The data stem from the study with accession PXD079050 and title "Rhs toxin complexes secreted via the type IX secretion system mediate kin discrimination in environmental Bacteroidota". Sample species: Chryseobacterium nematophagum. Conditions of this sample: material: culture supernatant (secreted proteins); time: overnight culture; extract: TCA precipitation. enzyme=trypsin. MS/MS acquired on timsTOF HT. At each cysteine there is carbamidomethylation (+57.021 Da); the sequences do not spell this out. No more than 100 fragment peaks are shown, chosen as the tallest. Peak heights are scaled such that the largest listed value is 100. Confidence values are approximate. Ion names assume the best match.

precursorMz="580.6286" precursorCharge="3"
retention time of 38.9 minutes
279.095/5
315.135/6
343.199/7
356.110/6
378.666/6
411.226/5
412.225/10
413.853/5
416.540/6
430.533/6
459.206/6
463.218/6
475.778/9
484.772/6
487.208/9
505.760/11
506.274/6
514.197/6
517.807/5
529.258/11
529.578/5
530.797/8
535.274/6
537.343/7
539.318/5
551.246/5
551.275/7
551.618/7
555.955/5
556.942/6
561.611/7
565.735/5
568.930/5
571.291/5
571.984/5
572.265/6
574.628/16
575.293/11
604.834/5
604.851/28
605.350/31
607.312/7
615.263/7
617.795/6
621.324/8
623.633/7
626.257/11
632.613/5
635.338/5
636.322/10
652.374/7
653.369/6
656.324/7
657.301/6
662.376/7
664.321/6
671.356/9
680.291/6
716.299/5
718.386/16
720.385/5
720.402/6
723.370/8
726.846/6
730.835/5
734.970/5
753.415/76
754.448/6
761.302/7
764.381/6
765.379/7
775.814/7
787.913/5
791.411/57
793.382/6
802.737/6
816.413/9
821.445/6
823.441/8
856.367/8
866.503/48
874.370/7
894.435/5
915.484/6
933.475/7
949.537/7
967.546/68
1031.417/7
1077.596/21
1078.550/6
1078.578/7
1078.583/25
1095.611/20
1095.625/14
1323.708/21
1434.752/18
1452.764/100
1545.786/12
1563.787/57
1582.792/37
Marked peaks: 537.34 y4, 652.37 y5 +D, 753.42 y6 +T, 866.50 y7 +L, 967.55 y8 +T, 1095.61 y9 +Q, 604.85 y10^2+ +I, 1323.71 y11 +D, 662.38 y11^2+, 1452.76 y12 +E, 791.41 y13^2+ +E, 874.37 b8, 635.34 y5-17, 949.54 y8-18, 1077.60 y9-18, 1078.58 y9-17, 653.37 y11-18^2+, 1434.75 y12-18, 718.39 y12-17^2+, 1563.79 y13-18, 856.37 b8-18, 574.63 prec-18^3+, 343.20 IQT internal, 487.21 EEDI internal, 605.35 y10^2+ 13C
Candidate: GTEEDIQTLTDKYVK [almost certain, 99%]
Mods: none
Molecular formula: C75H122N18O29
Matched intensity: 54%
From protein: Ribosome-recycling factor (frr, A0A3M7TGY0)
Residues: 154-168